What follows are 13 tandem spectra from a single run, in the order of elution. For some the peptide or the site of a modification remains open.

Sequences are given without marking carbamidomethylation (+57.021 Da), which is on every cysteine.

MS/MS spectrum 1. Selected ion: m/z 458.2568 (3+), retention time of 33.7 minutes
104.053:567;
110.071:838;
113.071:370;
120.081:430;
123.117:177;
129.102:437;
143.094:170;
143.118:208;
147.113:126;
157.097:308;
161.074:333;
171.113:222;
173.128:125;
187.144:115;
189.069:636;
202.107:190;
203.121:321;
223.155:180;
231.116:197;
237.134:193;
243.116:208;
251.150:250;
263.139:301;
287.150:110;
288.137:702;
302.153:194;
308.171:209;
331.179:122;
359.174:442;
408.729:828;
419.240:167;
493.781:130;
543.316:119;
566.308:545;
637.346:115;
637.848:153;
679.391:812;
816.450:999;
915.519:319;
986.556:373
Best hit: VGMVAVHLFRPF [99%]
Ion assignments:
104.053:567 [M immonium];
110.071:838 [H immonium];
113.071:370 [?];
120.081:430 [F immonium];
123.117:177 [?];
129.102:437 [a2];
143.094:170 [?];
143.118:208 [internal VA-28];
147.113:126 [?];
157.097:308 [b2];
161.074:333 [internal GM-28];
171.113:222 [internal VA];
173.128:125 [?];
187.144:115 [?];
189.069:636 [internal GM];
202.107:190 [?];
203.121:321 [internal MV-28];
223.155:180 [internal HL-28];
231.116:197 [internal MV];
237.134:193 [internal VH];
243.116:208 [?];
251.150:250 [internal HL];
263.139:301 [y2];
287.150:110 [?];
288.137:702 [b3];
302.153:194 [internal MVA];
308.171:209 [internal AVH];
331.179:122 [?];
359.174:442 [internal GMVA];
408.729:828 [y6^2];
419.240:167 [y3];
493.781:130 [y8^2];
543.316:119 [y9^2];
566.308:545 [y4];
637.346:115 [y11^2];
637.848:153 [y11^2 isotope];
679.391:812 [y5];
816.450:999 [y6];
915.519:319 [y7];
986.556:373 [y8]

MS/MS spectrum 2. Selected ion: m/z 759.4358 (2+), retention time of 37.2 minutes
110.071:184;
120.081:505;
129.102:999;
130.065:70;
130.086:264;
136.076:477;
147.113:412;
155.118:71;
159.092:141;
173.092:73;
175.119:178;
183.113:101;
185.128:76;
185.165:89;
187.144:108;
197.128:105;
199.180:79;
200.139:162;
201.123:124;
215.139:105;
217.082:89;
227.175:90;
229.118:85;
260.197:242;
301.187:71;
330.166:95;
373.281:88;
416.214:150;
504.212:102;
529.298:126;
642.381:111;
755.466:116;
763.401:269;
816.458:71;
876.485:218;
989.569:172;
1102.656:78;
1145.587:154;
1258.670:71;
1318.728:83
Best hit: no reliable match

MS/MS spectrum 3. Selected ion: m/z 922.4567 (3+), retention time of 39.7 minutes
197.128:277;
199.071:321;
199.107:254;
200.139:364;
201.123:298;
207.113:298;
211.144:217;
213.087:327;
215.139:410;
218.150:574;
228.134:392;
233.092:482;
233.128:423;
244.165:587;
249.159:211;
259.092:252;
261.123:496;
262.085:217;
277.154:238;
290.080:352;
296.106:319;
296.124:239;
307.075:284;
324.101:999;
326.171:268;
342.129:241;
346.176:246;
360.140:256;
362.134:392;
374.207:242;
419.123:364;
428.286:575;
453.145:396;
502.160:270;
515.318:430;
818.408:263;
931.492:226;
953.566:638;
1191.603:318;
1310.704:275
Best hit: YCEETIVDPTFVYGHPVEISPLAK via the M+1 peak [90%]
Ion assignments:
197.128:277 [?];
199.071:321 [?];
199.107:254 [?];
200.139:364 [y2-18];
201.123:298 [y2-17];
207.113:298 [?];
211.144:217 [?];
213.087:327 [?];
215.139:410 [?];
218.150:574 [y2];
228.134:392 [?];
233.092:482 [?];
233.128:423 [?];
244.165:587 [?];
249.159:211 [y5-18^2];
259.092:252 [?];
261.123:496 [?];
262.085:217 [?];
277.154:238 [?];
290.080:352 [?];
296.106:319 [a2];
296.124:239 [?];
307.075:284 [?];
324.101:999 [b2];
326.171:268 [internal PVE];
342.129:241 [internal EET-18];
346.176:246 [internal PTF];
360.140:256 [internal EET];
362.134:392 [?];
374.207:242 [?];
419.123:364 [internal CEE];
428.286:575 [y4];
453.145:396 [b3];
502.160:270 [?];
515.318:430 [y5];
818.408:263 [?];
931.492:226 [?];
953.566:638 [y9];
1191.603:318 [?];
1310.704:275 [y12]

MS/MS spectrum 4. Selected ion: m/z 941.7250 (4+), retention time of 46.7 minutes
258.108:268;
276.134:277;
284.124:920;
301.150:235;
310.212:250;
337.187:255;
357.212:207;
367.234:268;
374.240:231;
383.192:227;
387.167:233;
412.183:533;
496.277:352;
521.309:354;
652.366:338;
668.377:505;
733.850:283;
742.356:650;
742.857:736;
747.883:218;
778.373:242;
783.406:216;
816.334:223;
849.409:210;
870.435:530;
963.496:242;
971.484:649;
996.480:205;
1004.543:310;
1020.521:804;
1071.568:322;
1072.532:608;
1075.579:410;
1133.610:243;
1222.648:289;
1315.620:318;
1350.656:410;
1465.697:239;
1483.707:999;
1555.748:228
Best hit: ILSAYKDNVAFSQGPVIEQFAPADQTTSDFFQVK via the M+2 peak [85%]; or something unlisted [15%]
Ion assignments:
258.108:268 [internal EQ];
276.134:277 [internal QF];
284.124:920 [internal PAD];
301.150:235 [?];
310.212:250 [internal PVI];
337.187:255 [?];
357.212:207 [y3-17];
367.234:268 [b4-18];
374.240:231 [y3];
383.192:227 [?];
387.167:233 [?];
412.183:533 [internal PADQ];
496.277:352 [?];
521.309:354 [y4];
652.366:338 [?];
668.377:505 [y5];
733.850:283 [y13-17^2];
742.356:650 [y13^2];
742.857:736 [y13^2 isotope];
747.883:218 [b14^2];
778.373:242 [?];
783.406:216 [y6];
816.334:223 [?];
849.409:210 [?];
870.435:530 [y7];
963.496:242 [?];
971.484:649 [y8];
996.480:205 [?];
1004.543:310 [b9];
1020.521:804 [?];
1071.568:322 [?];
1072.532:608 [y9];
1075.579:410 [b10];
1133.610:243 [?];
1222.648:289 [b11];
1315.620:318 [y11];
1350.656:410 [?];
1465.697:239 [y13-18];
1483.707:999 [y13];
1555.748:228 [?]

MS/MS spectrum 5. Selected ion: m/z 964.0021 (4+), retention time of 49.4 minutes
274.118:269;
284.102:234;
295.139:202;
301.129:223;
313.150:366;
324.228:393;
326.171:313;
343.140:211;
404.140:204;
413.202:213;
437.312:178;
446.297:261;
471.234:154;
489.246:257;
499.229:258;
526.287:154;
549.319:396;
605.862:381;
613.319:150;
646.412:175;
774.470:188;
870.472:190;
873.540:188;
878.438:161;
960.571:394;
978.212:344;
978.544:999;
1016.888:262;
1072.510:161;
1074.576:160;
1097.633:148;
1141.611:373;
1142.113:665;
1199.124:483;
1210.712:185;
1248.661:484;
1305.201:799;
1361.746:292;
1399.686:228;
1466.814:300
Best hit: GVSSWNSSDPLILVDGIERPMSSVDIHSVQSISVLK via the M+1 peak [70%]; or GVSSWN[Deamidated]SSDPLILVDGIERPMSSVDIHSVQSISVLK [15%]
Ion assignments, taking the likeliest candidate:
274.118:269 [internal SW];
284.102:234 [?];
295.139:202 [?];
301.129:223 [internal WN];
313.150:366 [b4-18];
324.228:393 [internal PLI];
326.171:313 [internal DPL];
343.140:211 [?];
404.140:204 [internal NSSD];
413.202:213 [internal SDPL];
437.312:178 [internal PLIL];
446.297:261 [y4];
471.234:154 [?];
489.246:257 [?];
499.229:258 [b5-18];
526.287:154 [?];
549.319:396 [y10^2];
605.862:381 [y11^2];
613.319:150 [?];
646.412:175 [y6];
774.470:188 [y7];
870.472:190 [y24^3];
873.540:188 [y8];
878.438:161 [?];
960.571:394 [y9];
978.212:344 [y27^3];
978.544:999 [y27^3 isotope];
1016.888:262 [?];
1072.510:161 [?];
1074.576:160 [y30^3];
1097.633:148 [y10];
1141.611:373 [y21^2];
1142.113:665 [y21^2 isotope];
1199.124:483 [y22^2];
1210.712:185 [y11];
1248.661:484 [y23^2];
1305.201:799 [y24^2];
1361.746:292 [y25^2];
1399.686:228 [?];
1466.814:300 [y27^2]

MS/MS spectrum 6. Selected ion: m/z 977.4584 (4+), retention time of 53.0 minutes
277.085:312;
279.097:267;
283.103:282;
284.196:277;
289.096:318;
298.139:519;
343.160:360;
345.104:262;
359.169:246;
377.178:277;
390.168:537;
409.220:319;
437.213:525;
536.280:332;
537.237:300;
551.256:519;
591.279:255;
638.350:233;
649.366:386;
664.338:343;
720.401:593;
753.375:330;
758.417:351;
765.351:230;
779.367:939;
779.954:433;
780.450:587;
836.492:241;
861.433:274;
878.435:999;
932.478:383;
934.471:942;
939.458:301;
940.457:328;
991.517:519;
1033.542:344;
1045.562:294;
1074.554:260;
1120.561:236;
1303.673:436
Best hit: EHGLVIAPEACQGEDLDLLAETCESNLWDAGSYLK via the M+3 peak [40%]; or EHGLVIAPEACQGEDLDLLAETCESN[Deamidated]LWDAGSYLK via the M+2 peak [15%]; or something unlisted [45%]
Ion assignments, taking the likeliest candidate:
277.085:312 [?];
279.097:267 [?];
283.103:282 [?];
284.196:277 [?];
289.096:318 [?];
298.139:519 [?];
343.160:360 [?];
345.104:262 [?];
359.169:246 [?];
377.178:277 [?];
390.168:537 [?];
409.220:319 [a4];
437.213:525 [b4];
536.280:332 [b5];
537.237:300 [?];
551.256:519 [?];
591.279:255 [?];
638.350:233 [y6];
649.366:386 [b6];
664.338:343 [?];
720.401:593 [b7];
753.375:330 [y7];
758.417:351 [?];
765.351:230 [?];
779.367:939 [?];
779.954:433 [?];
780.450:587 [?];
836.492:241 [?];
861.433:274 [?];
878.435:999 [?];
932.478:383 [?];
934.471:942 [?];
939.458:301 [y8];
940.457:328 [y8 isotope];
991.517:519 [?];
1033.542:344 [?];
1045.562:294 [?];
1074.554:260 [?];
1120.561:236 [?];
1303.673:436 [?]

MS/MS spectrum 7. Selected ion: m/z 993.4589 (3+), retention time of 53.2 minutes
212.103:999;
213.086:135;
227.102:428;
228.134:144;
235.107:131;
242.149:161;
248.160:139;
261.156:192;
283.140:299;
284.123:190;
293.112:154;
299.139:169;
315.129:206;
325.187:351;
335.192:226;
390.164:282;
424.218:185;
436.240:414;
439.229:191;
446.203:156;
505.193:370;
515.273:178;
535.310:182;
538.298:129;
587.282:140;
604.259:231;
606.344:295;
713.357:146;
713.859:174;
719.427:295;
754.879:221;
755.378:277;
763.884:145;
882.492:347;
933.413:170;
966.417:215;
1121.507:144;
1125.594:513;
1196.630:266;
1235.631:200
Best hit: AVPEYDVITDPGQYYEAVYSEYYNK via the M+2 peak [60%]; or something unlisted [40%]
Ion assignments:
212.103:999 [?];
213.086:135 [?];
227.102:428 [?];
228.134:144 [?];
235.107:131 [?];
242.149:161 [?];
248.160:139 [?];
261.156:192 [y2];
283.140:299 [?];
284.123:190 [?];
293.112:154 [?];
299.139:169 [?];
315.129:206 [?];
325.187:351 [?];
335.192:226 [?];
390.164:282 [?];
424.218:185 [y3];
436.240:414 [?];
439.229:191 [?];
446.203:156 [?];
505.193:370 [?];
515.273:178 [?];
535.310:182 [?];
538.298:129 [?];
587.282:140 [y4];
604.259:231 [?];
606.344:295 [?];
713.357:146 [?];
713.859:174 [?];
719.427:295 [?];
754.879:221 [?];
755.378:277 [?];
763.884:145 [?];
882.492:347 [?];
933.413:170 [?];
966.417:215 [y7];
1121.507:144 [?];
1125.594:513 [?];
1196.630:266 [?];
1235.631:200 [?]

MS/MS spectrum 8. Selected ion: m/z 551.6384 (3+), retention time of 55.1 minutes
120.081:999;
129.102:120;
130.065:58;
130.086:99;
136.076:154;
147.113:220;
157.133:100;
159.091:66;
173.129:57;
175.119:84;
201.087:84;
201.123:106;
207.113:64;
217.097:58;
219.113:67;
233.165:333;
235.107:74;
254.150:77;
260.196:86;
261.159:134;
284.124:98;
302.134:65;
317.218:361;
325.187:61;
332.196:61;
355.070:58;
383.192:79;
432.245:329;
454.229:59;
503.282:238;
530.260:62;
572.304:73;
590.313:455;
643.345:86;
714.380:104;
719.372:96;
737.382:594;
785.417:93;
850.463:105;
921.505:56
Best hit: LFAETVAAIFSAN[Deamidated]GIK [99%]
Ion assignments:
120.081:999 [F immonium];
129.102:120 [y1-18];
130.065:58 [?];
130.086:99 [y1-17];
136.076:154 [?];
147.113:220 [y1];
157.133:100 [?];
159.091:66 [?];
173.129:57 [internal TV-28];
175.119:84 [?];
201.087:84 [internal AE];
201.123:106 [internal TV];
207.113:64 [internal FS-28];
217.097:58 [internal FS-18];
219.113:67 [internal FA];
233.165:333 [a2];
235.107:74 [internal FS];
254.150:77 [?];
260.196:86 [y2];
261.159:134 [b2];
284.124:98 [internal AET-18];
302.134:65 [internal AET];
317.218:361 [y3];
325.187:61 [?];
332.196:61 [b3];
355.070:58 [?];
383.192:79 [?];
432.245:329 [y4];
454.229:59 [?];
503.282:238 [y5];
530.260:62 [?];
572.304:73 [y6-18];
590.313:455 [y6];
643.345:86 [b6-18];
714.380:104 [b7-18];
719.372:96 [y7-18];
737.382:594 [y7];
785.417:93 [b8-18];
850.463:105 [y8];
921.505:56 [y9]

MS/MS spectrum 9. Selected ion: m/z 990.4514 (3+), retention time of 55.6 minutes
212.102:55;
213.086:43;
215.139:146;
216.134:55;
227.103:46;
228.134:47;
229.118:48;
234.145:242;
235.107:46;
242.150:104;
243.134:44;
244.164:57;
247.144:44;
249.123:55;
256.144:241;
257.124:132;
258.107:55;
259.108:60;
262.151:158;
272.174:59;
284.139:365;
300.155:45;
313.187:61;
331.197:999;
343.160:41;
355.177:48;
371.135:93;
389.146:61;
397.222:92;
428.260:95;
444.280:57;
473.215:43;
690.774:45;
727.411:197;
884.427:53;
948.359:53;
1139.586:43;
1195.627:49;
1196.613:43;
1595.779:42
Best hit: AYHTCNNSWYTLFDGGPWAPWIPSK via the M+1 peak [60%]; or AYHTCNN[Deamidated]SWYTLFDGGPWAPWIPSK [15%]; or AYHTCN[Deamidated]NSWYTLFDGGPWAPWIPSK [15%]
Ion assignments, taking the likeliest candidate:
212.102:55 [internal GGP];
213.086:43 [?];
215.139:146 [internal TL];
216.134:55 [y2-18];
227.103:46 [?];
228.134:47 [?];
229.118:48 [?];
234.145:242 [y2];
235.107:46 [b2];
242.150:104 [?];
243.134:44 [?];
244.164:57 [?];
247.144:44 [?];
249.123:55 [?];
256.144:241 [internal PW-28];
257.124:132 [?];
258.107:55 [?];
259.108:60 [?];
262.151:158 [?];
272.174:59 [?];
284.139:365 [internal PW];
300.155:45 [?];
313.187:61 [y3-18];
331.197:999 [y3];
343.160:41 [?];
355.177:48 [internal PWA];
371.135:93 [?];
389.146:61 [?];
397.222:92 [internal PWI];
428.260:95 [?];
444.280:57 [y4];
473.215:43 [b4];
690.774:45 [b11-18^2];
727.411:197 [y6];
884.427:53 [?];
948.359:53 [b8];
1139.586:43 [?];
1195.627:49 [y11];
1196.613:43 [?];
1595.779:42 [?]

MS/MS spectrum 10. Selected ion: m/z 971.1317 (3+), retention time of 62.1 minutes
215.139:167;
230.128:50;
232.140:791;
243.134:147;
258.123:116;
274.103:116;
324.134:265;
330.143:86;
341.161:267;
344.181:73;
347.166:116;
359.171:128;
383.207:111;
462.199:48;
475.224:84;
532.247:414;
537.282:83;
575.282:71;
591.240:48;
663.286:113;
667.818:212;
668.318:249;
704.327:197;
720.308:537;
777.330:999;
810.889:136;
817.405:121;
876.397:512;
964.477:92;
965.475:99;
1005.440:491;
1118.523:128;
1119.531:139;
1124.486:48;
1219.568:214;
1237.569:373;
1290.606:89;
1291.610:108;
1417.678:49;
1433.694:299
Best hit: IPSYNELFTGDPVWATLEVGGMGQDGR via the M+2 peak [99%]
Ion assignments:
215.139:167 [internal TL];
230.128:50 [internal WA-28];
232.140:791 [y2];
243.134:147 [internal EL];
258.123:116 [internal WA];
274.103:116 [internal TGD];
324.134:265 [?];
330.143:86 [y3-17];
341.161:267 [internal WAT-18];
344.181:73 [internal TLE];
347.166:116 [y3];
359.171:128 [internal WAT];
383.207:111 [internal PVW];
462.199:48 [internal PSYN];
475.224:84 [y4];
532.247:414 [y5];
537.282:83 [?];
575.282:71 [b5];
591.240:48 [internal PSYNE];
663.286:113 [y6];
667.818:212 [?];
668.318:249 [?];
704.327:197 [b6];
720.308:537 [y7];
777.330:999 [y8];
810.889:136 [?];
817.405:121 [b7];
876.397:512 [y9];
964.477:92 [b8];
965.475:99 [b8 isotope];
1005.440:491 [y10];
1118.523:128 [y11];
1119.531:139 [y11 isotope];
1124.486:48 [?];
1219.568:214 [y12];
1237.569:373 [b11];
1290.606:89 [y13];
1291.610:108 [y13 isotope];
1417.678:49 [?];
1433.694:299 [b13]

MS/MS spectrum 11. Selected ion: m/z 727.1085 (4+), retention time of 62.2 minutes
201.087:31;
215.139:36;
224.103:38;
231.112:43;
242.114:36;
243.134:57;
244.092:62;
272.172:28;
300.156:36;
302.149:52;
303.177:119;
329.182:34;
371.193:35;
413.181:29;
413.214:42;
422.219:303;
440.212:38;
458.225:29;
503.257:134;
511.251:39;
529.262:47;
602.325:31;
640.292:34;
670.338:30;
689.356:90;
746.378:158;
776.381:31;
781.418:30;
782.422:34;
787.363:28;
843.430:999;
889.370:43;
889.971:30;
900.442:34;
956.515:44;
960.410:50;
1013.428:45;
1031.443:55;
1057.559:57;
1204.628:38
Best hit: GLTDAAECAAAIGEGLEAFTIPGSVAEQR via the M+1 peak [99%]
Ion assignments:
201.087:31 [internal AE];
215.139:36 [internal LT];
224.103:38 [internal PGS-18];
231.112:43 [?];
242.114:36 [internal PGS];
243.134:57 [internal LE];
244.092:62 [internal GEG];
272.172:28 [?];
300.156:36 [internal IGE];
302.149:52 [?];
303.177:119 [y2];
329.182:34 [?];
371.193:35 [internal AIGE];
413.181:29 [?];
413.214:42 [y8-18^2];
422.219:303 [y8^2];
440.212:38 [b5-18];
458.225:29 [b5];
503.257:134 [y4];
511.251:39 [b6-18];
529.262:47 [b6];
602.325:31 [y5];
640.292:34 [b7-18];
670.338:30 [?];
689.356:90 [y6];
746.378:158 [y7];
776.381:31 [?];
781.418:30 [?];
782.422:34 [?];
787.363:28 [?];
843.430:999 [y8];
889.370:43 [b9];
889.971:30 [?];
900.442:34 [?];
956.515:44 [y9];
960.410:50 [b10];
1013.428:45 [b11-18];
1031.443:55 [b11];
1057.559:57 [y10];
1204.628:38 [y11]

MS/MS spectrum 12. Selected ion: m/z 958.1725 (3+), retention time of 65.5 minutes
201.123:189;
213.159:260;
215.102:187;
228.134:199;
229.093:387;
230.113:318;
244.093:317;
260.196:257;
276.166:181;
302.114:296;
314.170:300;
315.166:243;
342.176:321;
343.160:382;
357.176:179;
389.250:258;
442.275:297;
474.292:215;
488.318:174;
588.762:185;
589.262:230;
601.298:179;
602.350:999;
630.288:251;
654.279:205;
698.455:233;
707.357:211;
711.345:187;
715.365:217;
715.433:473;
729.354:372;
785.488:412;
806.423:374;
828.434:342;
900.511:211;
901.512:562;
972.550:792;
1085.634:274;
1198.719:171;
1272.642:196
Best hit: VVDWTQVQSGPSCTQLLAWLGADVIK via the M+1 peak [85%]; or something unlisted [15%]
Ion assignments:
201.123:189 [?];
213.159:260 [internal VI];
215.102:187 [internal VD];
228.134:199 [internal QV];
229.093:387 [?];
230.113:318 [internal TQ];
244.093:317 [internal GAD];
260.196:257 [y2];
276.166:181 [?];
302.114:296 [internal DW];
314.170:300 [b3];
315.166:243 [internal VQS];
342.176:321 [?];
343.160:382 [internal GADV];
357.176:179 [internal LGAD];
389.250:258 [?];
442.275:297 [?];
474.292:215 [y4];
488.318:174 [?];
588.762:185 [?];
589.262:230 [?];
601.298:179 [b5];
602.350:999 [y6];
630.288:251 [?];
654.279:205 [?];
698.455:233 [?];
707.357:211 [?];
711.345:187 [b6-18];
715.365:217 [?];
715.433:473 [y7];
729.354:372 [b6];
785.488:412 [?];
806.423:374 [?];
828.434:342 [?];
900.511:211 [?];
901.512:562 [y8];
972.550:792 [y9];
1085.634:274 [y10];
1198.719:171 [y11];
1272.642:196 [?]

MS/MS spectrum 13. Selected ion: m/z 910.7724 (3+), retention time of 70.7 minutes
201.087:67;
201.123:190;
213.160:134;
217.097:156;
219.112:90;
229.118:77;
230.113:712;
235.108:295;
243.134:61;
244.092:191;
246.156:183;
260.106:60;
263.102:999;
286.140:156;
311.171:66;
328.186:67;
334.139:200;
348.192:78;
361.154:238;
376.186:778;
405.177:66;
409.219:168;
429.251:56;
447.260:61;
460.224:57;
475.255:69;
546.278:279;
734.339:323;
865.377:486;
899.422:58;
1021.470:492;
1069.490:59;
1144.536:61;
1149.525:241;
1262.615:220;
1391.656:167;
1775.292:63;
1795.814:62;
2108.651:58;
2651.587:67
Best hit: FDLVTQMVGEFAELQGVMGMHYAR via the M+1 peak [98%]
Ion assignments:
201.087:67 [internal AE];
201.123:190 [internal VT];
213.160:134 [internal LV];
217.097:156 [?];
219.112:90 [internal FA];
229.118:77 [internal DL];
230.113:712 [internal TQ];
235.108:295 [a2];
243.134:61 [internal EL];
244.092:191 [?];
246.156:183 [y2];
260.106:60 [internal QM];
263.102:999 [b2];
286.140:156 [internal VGE];
311.171:66 [?];
328.186:67 [internal DLV];
334.139:200 [internal GEF];
348.192:78 [a3];
361.154:238 [internal TQM];
376.186:778 [b3];
405.177:66 [internal GEFA];
409.219:168 [y3];
429.251:56 [?];
447.260:61 [a4];
460.224:57 [internal VTQM];
475.255:69 [b4];
546.278:279 [y4];
734.339:323 [y6];
865.377:486 [y7];
899.422:58 [?];
1021.470:492 [y9];
1069.490:59 [?];
1144.536:61 [?];
1149.525:241 [y10];
1262.615:220 [y11];
1391.656:167 [y12];
1775.292:63 [?];
1795.814:62 [y16];
2108.651:58 [?];
2651.587:67 [?]

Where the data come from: Cleavage enzyme: trypsin. Instrument used: Q Exactive. Fragmentation used: HCD.